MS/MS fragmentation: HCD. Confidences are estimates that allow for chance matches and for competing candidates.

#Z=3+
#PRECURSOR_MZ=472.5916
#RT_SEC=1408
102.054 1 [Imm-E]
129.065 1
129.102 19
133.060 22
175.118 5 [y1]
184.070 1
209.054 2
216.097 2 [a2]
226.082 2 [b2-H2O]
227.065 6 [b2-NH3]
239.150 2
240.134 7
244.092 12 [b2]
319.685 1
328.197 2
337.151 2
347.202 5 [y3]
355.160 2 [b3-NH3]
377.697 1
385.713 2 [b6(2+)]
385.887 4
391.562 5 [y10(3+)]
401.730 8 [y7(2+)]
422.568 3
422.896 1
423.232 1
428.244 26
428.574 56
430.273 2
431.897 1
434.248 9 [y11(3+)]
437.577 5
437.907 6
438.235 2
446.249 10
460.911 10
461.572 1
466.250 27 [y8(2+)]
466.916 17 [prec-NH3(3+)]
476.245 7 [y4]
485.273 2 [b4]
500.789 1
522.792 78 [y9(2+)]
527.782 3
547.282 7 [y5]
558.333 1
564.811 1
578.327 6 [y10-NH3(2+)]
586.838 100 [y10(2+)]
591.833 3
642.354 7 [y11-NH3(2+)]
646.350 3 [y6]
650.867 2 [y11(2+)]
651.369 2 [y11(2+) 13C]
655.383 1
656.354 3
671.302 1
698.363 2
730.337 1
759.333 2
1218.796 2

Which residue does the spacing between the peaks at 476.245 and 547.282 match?
Observed difference: 71.037. Matching residue: alanine (A). Residue mass: 71.037.

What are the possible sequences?
DQKIERVAEATR, probability 0.99